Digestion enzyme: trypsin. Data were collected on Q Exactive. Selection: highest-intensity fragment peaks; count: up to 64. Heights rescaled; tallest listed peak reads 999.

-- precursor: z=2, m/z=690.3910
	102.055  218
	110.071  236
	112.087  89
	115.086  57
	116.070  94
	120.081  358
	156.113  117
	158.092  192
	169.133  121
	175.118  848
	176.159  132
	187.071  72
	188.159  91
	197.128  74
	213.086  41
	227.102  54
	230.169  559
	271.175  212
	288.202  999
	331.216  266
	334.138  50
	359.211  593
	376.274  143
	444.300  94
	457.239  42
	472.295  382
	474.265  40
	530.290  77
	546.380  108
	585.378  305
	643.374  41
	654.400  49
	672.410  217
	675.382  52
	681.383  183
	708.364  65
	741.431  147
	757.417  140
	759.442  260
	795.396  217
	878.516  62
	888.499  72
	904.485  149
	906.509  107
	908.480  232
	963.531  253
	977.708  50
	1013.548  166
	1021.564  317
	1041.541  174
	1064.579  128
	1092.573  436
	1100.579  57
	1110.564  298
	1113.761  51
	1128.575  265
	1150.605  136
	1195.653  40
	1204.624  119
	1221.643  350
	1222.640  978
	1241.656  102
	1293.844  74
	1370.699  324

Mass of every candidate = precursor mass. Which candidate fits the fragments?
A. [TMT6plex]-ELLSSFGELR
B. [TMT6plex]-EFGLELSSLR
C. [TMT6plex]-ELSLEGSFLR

A, that is, [TMT6plex]-ELLSSFGELR. Matched b and y fragment ions: 15 for A, 5 for B and 9 for C.

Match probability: 0.99
Peak labels:
| m/z | ion |
|---|---|
| 102.055 | Imm-E |
| 112.087 | Imm-R-NH3 |
| 120.081 | Imm-F |
| 158.092 | y1-NH3 |
| 175.118 | y1 |
| 187.071 | internal GE |
| 230.169 | cleaved tag |
| 271.175 | y2-NH3 |
| 288.202 | y2 |
| 331.216 | a1 |
| 334.138 | internal FGE |
| 359.211 | b1 |
| 444.300 | a2 |
| 457.239 | y4-NH3 |
| 472.295 | b2 |
| 474.265 | y4 |
| 585.378 | b3 |
| 654.400 | b4-H2O |
| 672.410 | b4 |
| 681.383 | p-H2O(2+) |
| 708.364 | y6 |
| 741.431 | b5-H2O |
| 759.442 | b5 |
| 795.396 | y7 |
| 878.516 | a6 |
| 888.499 | b6-H2O |
| 906.509 | b6 |
| 908.480 | y8 |
| 963.531 | b7 |
| 1021.564 | y9 |
| 1064.579 | a8 |
| 1092.573 | b8 |